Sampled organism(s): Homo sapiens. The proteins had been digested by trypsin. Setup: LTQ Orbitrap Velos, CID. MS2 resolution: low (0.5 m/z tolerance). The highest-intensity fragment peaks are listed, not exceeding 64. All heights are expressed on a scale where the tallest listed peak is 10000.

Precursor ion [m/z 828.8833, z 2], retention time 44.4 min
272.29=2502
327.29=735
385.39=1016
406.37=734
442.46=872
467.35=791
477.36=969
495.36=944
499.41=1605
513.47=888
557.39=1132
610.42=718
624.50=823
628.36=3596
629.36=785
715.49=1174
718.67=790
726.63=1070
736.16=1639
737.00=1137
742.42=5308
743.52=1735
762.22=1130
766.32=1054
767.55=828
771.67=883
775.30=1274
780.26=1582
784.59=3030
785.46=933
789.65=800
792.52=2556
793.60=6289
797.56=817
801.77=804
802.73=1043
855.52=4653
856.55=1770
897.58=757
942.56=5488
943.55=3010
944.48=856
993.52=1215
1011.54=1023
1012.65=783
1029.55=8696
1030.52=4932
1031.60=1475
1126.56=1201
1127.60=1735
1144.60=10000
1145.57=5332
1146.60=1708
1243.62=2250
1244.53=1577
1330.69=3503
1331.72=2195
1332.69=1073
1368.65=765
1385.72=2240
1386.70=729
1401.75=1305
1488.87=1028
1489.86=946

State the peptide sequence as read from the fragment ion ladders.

The precursor has m/z 828.8833 and charge 2+, which gives a neutral mass of 1655.752 Da.

y series | from C-terminus | start H2O + H+ (19.018):
y2 272.29: +253.27 = a gap that could be P + R
y3 385.39: +113.10 = L/I
y4 499.41: +114.02 = N
y(n) 742.42: +243.01 = a gap that could be D + K/Q, or E + N, or G + W, or R + S
y(n) 855.52: +113.10 = L/I
y(n) 942.56: +87.04 = S
y(n) 1029.55: +86.99 = S
y(n) 1144.60: +115.05 = D
y(n) 1243.62: +99.02 = V
y(n) 1330.69: +87.07 = S
y(n) 1401.75: +71.06 = A
y(n) 1488.87: +87.12 = S
Spacing between the final y ion and MH+: 167.89 = a gap that could be A + P

Starting from a proton (1.007), the b series reads from the N-terminus:
b(n) 327.29: +326.28 = a gap consistent with Y + Y
b(n) 513.47: +186.18 = a gap that could be W, or A + D, or E + G, or S + V
b(n) 628.36: +114.89 = D
b(n) 715.49: +87.13 = S
b(n) 1385.72: +670.23 = an open gap
From the end of the b ladder to the whole peptide (MH+, less water): 253.03 = a gap that could be P + R

Putting the steps together: {167.89}SASVDSSL{243.01}NL{253.27}. This is not a full sequence. L stands for leucine or isoleucine, which have the same mass.

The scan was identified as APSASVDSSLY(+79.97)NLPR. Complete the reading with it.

The gap of 167.89 is AP, calculated 168.090.
The gap of 243.01 is Y(+79.97), calculated 243.030.
The gap of 253.27 is PR, calculated 253.154.
Whole peptide: calculated 1655.756 Da, measured 1655.752.

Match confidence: secure
Ion assignments:
272.29 y2
385.39 y3
499.41 y4
742.42 y5
855.52 y6
942.56 y7
1029.55 y8
1144.60 y9
1243.62 y10
1330.69 y11
1401.75 y12
1488.87 y13
793.60 y14^2
327.29 b4
513.47 b6
628.36 b7
715.49 b8
1385.72 b13
1011.54 y8-18
1126.56 y9-18
1127.60 y9-17
495.36 b6-18
610.42 b7-18
897.58 b10-18
1368.65 b13-17
629.36 b7+i
743.52 y5+i
856.55 y6+i
943.55 y7+i
1012.65 y8-18+i
1030.52 y8+i
1145.57 y9+i
1244.53 y10+i
1331.72 y11+i
1386.70 b13+i
1489.86 y13+i